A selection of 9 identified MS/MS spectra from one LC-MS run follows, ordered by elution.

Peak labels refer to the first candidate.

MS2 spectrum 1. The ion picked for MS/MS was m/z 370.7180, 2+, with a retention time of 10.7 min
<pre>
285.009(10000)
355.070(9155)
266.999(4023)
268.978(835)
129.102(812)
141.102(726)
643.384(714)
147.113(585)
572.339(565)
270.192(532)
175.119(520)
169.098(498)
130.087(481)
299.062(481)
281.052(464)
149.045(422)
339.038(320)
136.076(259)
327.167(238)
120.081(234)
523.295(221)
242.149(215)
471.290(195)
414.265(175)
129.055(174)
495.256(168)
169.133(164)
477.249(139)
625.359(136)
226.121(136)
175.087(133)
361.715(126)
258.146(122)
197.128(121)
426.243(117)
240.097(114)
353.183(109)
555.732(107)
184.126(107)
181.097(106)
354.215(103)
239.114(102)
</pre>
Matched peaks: 147.113: y1 | 414.265: y4 | 471.290: y5 | 572.339: y6 | 643.384: y7 | 169.098: b2 | 327.167: b4 | 495.256: b6 | 129.102: y1-H2O | 130.087: y1-NH3 | 625.359: y7-H2O | 477.249: b6-H2O | 141.102: a2 | 242.149: a3 | 361.715: precursor-H2O 2+
Best candidate: PATGPAVK (prob. 90%)
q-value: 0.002

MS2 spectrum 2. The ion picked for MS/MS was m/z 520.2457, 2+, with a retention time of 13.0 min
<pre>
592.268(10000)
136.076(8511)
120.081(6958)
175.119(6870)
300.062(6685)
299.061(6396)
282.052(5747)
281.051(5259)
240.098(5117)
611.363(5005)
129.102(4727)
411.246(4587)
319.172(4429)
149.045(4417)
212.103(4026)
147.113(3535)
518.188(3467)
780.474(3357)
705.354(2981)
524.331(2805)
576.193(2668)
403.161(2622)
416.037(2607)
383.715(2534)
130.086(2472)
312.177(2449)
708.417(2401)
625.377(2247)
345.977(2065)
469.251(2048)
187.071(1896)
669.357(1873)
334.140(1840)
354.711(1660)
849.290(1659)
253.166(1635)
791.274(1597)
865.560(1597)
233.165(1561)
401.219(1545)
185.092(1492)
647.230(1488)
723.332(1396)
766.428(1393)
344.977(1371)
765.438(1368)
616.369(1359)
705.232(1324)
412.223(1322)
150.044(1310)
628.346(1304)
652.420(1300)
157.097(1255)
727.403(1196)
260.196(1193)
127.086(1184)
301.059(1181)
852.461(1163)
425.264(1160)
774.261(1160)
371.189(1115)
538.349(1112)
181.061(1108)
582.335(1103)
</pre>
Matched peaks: 175.119: y1 | 319.172: y3 | 592.268: y6 | 705.354: y7 | 187.071: b2 | 334.140: b3 | 120.081: imm F
Best candidate: EGFIASDGSR picked at isotope +1 (prob. 98%)
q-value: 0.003

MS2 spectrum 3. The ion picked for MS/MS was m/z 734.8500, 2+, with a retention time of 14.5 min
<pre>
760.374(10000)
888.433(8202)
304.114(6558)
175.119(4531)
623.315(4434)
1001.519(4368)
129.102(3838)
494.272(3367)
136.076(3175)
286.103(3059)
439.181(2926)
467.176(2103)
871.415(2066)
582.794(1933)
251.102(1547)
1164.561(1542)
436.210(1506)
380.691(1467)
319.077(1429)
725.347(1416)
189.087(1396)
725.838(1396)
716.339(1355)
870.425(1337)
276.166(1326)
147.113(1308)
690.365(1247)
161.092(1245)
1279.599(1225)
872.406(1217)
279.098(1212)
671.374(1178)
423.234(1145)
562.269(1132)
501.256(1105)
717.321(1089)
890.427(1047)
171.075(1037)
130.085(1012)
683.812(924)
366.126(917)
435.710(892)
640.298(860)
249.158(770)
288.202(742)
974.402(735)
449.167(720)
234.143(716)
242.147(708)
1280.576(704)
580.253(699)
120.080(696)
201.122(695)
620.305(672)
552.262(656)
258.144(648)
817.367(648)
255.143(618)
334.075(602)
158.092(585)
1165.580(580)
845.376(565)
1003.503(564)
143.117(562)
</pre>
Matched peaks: 175.119: y1 | 276.166: y2 | 423.234: y3 | 494.272: y4 | 623.315: y5 | 760.374: y6 | 380.691: y6 2+ | 888.433: y7 | 1001.519: y8 | 501.256: y8 2+ | 1164.561: y9 | 582.794: y9 2+ | 1279.599: y10 | 640.298: y10 2+ | 683.812: y11 2+ | 189.087: b2 | 304.114: b3 | 467.176: b4 | 580.253: b5 | 845.376: b7 | 974.402: b8 | 158.092: y1-NH3 | 870.425: y7-H2O | 871.415: y7-NH3 | 435.710: y7-H2O 2+ | 436.210: y7-NH3 2+ | 171.075: b2-H2O | 286.103: b3-H2O | 449.167: b4-H2O | 161.092: a2 | 439.181: a4 | 552.262: a5 | 725.347: precursor-H2O 2+ | 725.838: precursor-NH3 2+ | 251.102: int DY-CO | 279.098: int DY | 366.126: int SDY | 120.080: imm F | 136.076: imm Y
Best candidate: TSDYLQHEAFTR picked at isotope +1 (prob. 99%)
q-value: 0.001

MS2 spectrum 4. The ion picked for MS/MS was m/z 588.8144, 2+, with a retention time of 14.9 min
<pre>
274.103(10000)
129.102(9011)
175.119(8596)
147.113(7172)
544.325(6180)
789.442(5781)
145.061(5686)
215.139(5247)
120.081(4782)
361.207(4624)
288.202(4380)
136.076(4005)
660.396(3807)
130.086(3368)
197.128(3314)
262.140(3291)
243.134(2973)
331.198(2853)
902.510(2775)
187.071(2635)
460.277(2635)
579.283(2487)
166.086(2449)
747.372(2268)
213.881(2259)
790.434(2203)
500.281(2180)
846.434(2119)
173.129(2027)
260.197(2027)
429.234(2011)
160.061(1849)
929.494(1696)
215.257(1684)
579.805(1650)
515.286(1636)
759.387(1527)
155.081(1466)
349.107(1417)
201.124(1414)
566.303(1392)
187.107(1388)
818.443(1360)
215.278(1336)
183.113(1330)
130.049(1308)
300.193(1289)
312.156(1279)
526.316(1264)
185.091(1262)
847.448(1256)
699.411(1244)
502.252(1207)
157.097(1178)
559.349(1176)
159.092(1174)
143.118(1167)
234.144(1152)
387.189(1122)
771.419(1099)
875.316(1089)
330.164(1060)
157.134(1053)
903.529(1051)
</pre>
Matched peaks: 147.113: y1 | 262.140: y2 | 361.207: y3 | 460.277: y4 | 559.349: y5 | 660.396: y6 | 789.442: y7 | 902.510: y8 | 145.061: b2 | 274.103: b3 | 387.189: b4 | 129.102: y1-H2O | 130.086: y1-NH3 | 771.419: y7-H2O | 579.805: precursor-NH3 2+ | 300.193: int TVV | 312.156: int ETV-H2O | 330.164: int ETV | 429.234: int ETVV
Best candidate: SGEIETVVVDK picked at isotope +1 (prob. 99%)
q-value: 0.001

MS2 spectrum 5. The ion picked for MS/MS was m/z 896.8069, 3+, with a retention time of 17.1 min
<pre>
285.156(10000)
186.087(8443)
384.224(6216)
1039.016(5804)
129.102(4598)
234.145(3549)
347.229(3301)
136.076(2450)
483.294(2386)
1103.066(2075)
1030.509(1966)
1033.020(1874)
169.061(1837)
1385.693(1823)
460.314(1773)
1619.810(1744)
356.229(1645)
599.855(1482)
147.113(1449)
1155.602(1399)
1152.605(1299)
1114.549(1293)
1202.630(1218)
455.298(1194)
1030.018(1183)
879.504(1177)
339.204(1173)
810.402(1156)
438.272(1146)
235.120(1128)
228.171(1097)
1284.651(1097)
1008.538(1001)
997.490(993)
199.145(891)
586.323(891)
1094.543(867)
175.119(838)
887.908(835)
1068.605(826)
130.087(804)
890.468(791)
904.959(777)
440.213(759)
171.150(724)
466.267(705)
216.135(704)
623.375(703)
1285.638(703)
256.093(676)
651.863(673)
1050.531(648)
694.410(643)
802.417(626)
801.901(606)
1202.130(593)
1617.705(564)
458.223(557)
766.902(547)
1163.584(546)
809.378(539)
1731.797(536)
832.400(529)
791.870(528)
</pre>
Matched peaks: 147.113: y1 | 234.145: y2 | 347.229: y3 | 460.314: y4 | 623.375: y5 | 694.410: y6 | 879.504: y8 | 1008.538: y9 | 1155.602: y10 | 1284.651: y11 | 1385.693: y12 | 1619.810: y14 | 810.402: y14 2+ | 1039.016: y19 2+ | 1103.066: y20 2+ | 1152.605: y21 2+ | 1202.130: y22 2+ | 186.087: b2 | 285.156: b3 | 384.224: b4 | 483.294: b5 | 1068.605: b11 | 651.863: b13 2+ | 766.902: b15 2+ | 904.959: b17 2+ | 997.490: b19 2+ | 1033.020: b20 2+ | 1114.549: b21 2+ | 129.102: y1-H2O | 130.087: y1-NH3 | 216.135: y2-H2O | 801.901: y14-NH3 2+ | 1030.018: y19-H2O 2+ | 1030.509: y19-NH3 2+ | 1094.543: y20-NH3 2+ | 169.061: b2-NH3 | 466.267: b5-NH3 | 356.229: a4 | 455.298: a5 | 890.468: precursor-H2O 3+ | 171.150: int VV-CO | 199.145: int VV | 228.171: int VK | 235.120: int PH | 458.223: int PGTTT | 136.076: imm Y | 1202.630: y22 2+ isotope
Best candidate: GQVVVKPGTTTPHTEFEGQAYILSK picked at isotope +1 (prob. 99%)
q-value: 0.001

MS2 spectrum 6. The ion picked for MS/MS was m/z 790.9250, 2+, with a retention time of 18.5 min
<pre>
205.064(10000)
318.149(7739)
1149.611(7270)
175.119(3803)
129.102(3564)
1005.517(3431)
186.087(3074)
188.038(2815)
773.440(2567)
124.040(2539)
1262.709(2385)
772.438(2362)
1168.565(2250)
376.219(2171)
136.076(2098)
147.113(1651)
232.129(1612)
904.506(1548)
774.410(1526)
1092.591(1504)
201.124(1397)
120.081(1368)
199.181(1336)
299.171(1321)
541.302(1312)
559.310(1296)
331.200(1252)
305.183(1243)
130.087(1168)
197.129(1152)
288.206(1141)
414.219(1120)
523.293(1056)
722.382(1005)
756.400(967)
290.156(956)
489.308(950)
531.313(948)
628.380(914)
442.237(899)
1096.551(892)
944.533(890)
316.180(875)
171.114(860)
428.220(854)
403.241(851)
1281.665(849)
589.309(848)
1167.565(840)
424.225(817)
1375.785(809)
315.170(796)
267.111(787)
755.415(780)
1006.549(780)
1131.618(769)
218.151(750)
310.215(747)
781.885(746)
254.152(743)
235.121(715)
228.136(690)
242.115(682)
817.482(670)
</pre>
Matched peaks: 147.113: y1 | 218.151: y2 | 305.183: y3 | 376.219: y4 | 489.308: y5 | 817.482: y8 | 904.506: y9 | 1092.591: y11 | 1149.611: y12 | 1262.709: y13 | 1375.785: y14 | 205.064: b2 | 318.149: b3 | 129.102: y1-H2O | 130.087: y1-NH3 | 201.124: y2-NH3 | 1131.618: y12-H2O | 254.152: b3-CH4SO | 290.156: a3
Best candidate: GM(+15.99)LLGSTSNTLIASAK picked at isotope +1 (prob. 99%)
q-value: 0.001

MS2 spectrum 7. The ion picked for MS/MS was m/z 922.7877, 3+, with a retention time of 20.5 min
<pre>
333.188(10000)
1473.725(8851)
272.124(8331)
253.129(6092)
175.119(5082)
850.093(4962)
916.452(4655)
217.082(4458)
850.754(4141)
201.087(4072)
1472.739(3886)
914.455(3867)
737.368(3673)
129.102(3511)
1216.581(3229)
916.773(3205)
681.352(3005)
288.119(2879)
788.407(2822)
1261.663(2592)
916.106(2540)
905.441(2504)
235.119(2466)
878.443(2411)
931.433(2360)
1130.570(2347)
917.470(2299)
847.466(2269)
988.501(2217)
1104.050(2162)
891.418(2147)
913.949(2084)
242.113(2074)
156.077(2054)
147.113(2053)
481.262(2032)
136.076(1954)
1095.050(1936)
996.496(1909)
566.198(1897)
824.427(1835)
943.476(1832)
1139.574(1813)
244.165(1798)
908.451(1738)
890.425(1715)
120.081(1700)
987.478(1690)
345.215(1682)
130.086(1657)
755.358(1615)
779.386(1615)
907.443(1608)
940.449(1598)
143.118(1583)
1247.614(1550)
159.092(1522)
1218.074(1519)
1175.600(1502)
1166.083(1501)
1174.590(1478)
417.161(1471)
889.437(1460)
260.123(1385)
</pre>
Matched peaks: 175.119: y1 | 333.188: y3 | 481.262: y8 2+ | 681.352: y11 2+ | 788.407: y13 2+ | 889.437: y15 2+ | 996.496: y17 2+ | 1174.590: y21 2+ | 850.093: y23 3+ | 217.082: b2 | 288.119: b3 | 417.161: b4 | 1216.581: b22 2+ | 779.386: y13-H2O 2+ | 931.433: y16-NH3 2+ | 987.478: y17-H2O 2+ | 1095.050: y19-NH3 2+ | 1130.570: y20-NH3 2+ | 1166.083: y21-NH3 2+ | 755.358: b8-H2O | 260.123: a3 | 916.106: precursor-H2O 3+ | 916.452: precursor-NH3 3+ | 272.124: int AEA | 120.081: imm F
Best candidate: TDAEAATLITSDVDERDRPFLDGTR picked at isotope +2 (prob. 90%)

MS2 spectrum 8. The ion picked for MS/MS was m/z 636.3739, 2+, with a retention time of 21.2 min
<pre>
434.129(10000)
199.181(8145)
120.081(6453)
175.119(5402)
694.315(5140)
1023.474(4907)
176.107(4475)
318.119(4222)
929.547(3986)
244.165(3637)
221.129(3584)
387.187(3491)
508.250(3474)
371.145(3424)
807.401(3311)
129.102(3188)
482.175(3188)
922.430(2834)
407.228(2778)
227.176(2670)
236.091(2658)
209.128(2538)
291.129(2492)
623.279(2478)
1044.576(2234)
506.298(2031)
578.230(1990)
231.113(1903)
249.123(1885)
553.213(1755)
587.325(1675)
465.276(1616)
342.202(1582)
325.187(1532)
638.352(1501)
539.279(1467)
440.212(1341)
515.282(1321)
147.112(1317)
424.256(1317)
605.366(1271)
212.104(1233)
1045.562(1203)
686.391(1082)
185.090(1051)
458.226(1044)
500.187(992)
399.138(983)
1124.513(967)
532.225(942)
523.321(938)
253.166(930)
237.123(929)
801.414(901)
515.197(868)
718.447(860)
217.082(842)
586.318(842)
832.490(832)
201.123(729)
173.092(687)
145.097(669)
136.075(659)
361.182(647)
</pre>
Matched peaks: 147.112: y1 | 244.165: y2 | 407.228: y3 | 506.298: y4 | 605.366: y5 | 718.447: y6 | 832.490: y7 | 929.547: y8 | 465.276: y8 2+ | 1044.576: y9 | 227.176: b2 | 342.202: b3 | 129.102: y1-H2O | 199.181: a2 | 325.187: int PNL | 424.256: int PNLV | 440.212: int LDPN | 523.321: int PNLVV | 686.391: int PNLVVY | 136.075: imm Y
Best candidate: LLDPNLVVYPK picked at isotope +1 (prob. 99%)
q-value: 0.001

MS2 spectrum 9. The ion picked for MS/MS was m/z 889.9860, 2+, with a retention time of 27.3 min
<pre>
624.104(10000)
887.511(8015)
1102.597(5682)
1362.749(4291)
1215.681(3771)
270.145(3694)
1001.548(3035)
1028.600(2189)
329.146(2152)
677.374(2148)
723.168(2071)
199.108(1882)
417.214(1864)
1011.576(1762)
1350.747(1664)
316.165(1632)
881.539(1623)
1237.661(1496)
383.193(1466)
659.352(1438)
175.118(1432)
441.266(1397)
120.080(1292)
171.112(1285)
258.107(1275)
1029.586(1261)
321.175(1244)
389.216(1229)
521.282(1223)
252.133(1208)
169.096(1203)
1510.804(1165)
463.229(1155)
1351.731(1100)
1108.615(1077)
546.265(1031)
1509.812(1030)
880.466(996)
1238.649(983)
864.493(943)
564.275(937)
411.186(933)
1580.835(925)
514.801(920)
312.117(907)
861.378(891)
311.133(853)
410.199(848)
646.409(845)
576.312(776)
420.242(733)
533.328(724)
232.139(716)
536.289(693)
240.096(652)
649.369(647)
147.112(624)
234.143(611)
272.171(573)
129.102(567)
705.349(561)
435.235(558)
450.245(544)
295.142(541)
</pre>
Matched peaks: 147.112: y1 | 234.143: y2 | 321.175: y3 | 420.242: y4 | 533.328: y5 | 646.409: y6 | 1108.615: y10 | 1237.661: y11 | 1350.747: y12 | 258.107: b2 | 329.146: b3 | 129.102: y1-H2O | 240.096: b2-H2O | 311.133: b3-H2O | 312.117: b3-NH3 | 410.199: b4-H2O | 411.186: b4-NH3 | 880.466: precursor-H2O 2+
Best candidate: QEAVLEDAYILLVSSK picked at isotope +1 (prob. 99%)
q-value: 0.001

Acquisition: Digested with trypsin. Instrument and fragmentation method: Q Exactive HF, HCD.